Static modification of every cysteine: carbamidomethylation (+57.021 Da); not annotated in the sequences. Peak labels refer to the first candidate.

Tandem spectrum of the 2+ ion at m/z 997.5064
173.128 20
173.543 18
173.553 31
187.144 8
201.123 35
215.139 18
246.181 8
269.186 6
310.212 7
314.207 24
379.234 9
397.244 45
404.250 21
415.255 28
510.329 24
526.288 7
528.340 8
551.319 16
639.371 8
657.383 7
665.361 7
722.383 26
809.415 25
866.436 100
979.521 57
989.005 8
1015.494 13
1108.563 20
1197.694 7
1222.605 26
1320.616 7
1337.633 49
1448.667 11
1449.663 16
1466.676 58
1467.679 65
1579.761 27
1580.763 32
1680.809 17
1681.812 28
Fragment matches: [(246.181, "y2 +VK"), (404.250, "y4 +GT"), (551.319, "y5 +F"), (665.361, "y6 +N"), (722.383, "y7 +G"), (809.415, "y8 +S"), (866.436, "y9 +G"), (979.521, "y10 +L"), (1108.563, "y11 +E"), (1222.605, "y12 +N"), (1337.633, "y13 +D"), (1466.676, "y14 +E"), (1579.761, "y15 +L"), (1680.809, "y16 +T"), (201.123, "b2 +SL"), (314.207, "b3 +L"), (415.255, "b4 +T"), (528.340, "b5 +L"), (657.383, "b6 +E"), (1015.494, "b9 +DNE"), (1320.616, "y13-NH3"), (1448.667, "y14-H2O"), (397.244, "b4-H2O"), (510.329, "b5-H2O"), (639.371, "b6-H2O"), (173.128, "a2"), (187.144, "int(LT-CO)"), (215.139, "int(LT)"), (1449.663, "y14-H2O iso1"), (1467.679, "y14 iso1"), (1580.763, "y15 iso1"), (1681.812, "y16 iso1")]
Peptide call: SLLTLEDNELGSGNFGTVK, probability 99%
Mods: none; Elemental formula: C86H140N22O32; Theoretical neutral mass: 1993.0004 Da; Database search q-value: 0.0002; Protein match: Tyrosine-protein kinase SYK (Syk, P48025); Protein positions: 362-380; Taxon: Mus musculus; Order not fixed by the main ion series: S1-L2, G16-T17, V18-K19

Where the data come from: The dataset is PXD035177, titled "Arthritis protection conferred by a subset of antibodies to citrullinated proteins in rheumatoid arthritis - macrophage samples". The sample was obtained from Mus musculus. Sample conditions: material: macrophage protein extract; treatment: LPS stimulation overnight; dose: 500 ng/ml LPS; extract: immunoprecipitation with biotinylated monoclonal antibody. The protease here was trypsin. Fragmentation by HCD; spectra measured on Orbitrap Fusion Lumos.